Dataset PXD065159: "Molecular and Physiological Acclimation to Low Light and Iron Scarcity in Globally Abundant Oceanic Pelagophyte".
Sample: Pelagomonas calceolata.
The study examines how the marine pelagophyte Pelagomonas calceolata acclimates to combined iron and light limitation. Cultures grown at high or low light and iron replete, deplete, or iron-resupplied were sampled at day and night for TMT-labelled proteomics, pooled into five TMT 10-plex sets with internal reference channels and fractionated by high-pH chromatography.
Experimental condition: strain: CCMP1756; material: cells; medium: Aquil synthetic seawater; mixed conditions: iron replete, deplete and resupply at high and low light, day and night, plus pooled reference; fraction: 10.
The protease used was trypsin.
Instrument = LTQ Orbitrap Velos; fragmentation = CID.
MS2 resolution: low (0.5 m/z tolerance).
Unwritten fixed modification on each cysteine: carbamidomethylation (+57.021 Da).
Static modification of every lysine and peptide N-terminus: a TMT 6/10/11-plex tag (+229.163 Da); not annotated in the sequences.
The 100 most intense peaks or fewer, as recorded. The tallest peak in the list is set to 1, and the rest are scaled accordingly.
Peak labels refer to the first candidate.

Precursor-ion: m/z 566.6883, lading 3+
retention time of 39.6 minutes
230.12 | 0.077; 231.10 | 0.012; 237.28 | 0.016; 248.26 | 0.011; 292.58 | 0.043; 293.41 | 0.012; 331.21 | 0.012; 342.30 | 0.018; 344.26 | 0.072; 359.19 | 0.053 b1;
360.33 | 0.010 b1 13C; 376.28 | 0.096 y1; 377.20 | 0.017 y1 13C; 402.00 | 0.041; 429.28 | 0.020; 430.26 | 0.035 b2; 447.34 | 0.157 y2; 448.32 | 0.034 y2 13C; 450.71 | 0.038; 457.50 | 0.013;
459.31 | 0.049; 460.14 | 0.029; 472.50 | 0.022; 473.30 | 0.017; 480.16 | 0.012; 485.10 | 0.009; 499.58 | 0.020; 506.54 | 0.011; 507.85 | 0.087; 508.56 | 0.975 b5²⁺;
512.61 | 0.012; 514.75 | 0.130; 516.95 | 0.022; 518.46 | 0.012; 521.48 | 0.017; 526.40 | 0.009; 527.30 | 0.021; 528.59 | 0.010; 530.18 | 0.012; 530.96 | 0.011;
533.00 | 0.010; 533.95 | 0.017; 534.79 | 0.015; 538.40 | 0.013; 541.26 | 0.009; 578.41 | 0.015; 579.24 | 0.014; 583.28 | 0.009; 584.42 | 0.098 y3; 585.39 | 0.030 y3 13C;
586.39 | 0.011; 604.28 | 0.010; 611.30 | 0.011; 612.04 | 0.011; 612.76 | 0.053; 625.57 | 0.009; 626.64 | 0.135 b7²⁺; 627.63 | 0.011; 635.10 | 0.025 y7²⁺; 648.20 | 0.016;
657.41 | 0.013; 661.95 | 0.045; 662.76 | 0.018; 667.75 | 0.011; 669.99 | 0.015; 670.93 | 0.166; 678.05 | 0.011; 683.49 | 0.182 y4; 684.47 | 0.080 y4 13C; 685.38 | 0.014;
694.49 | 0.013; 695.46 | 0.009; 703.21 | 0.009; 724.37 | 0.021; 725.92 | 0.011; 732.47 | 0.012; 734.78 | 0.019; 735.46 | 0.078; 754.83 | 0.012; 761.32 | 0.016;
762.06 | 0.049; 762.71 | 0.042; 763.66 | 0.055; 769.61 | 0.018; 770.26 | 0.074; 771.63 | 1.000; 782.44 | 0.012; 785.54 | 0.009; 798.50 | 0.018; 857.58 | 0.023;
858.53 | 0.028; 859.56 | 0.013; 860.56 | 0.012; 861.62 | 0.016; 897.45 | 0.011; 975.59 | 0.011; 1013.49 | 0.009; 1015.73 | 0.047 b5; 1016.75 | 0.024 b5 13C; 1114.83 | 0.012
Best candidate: EAIKDVHAK (99%)
Modifications: only the fixed ones | Formula: C68[13C]12H135N16[15N]3O20 | Error: -0.8 ppm | Intensity explained: 40% | Bond coverage: 6 of 8 | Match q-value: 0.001 | Protein: 60S ribosomal protein L36 (PECAL_3P20040, A0A8J2SPW6) | Taxon: Pelagomonas calceolata | Observed mass: 1697.043 Da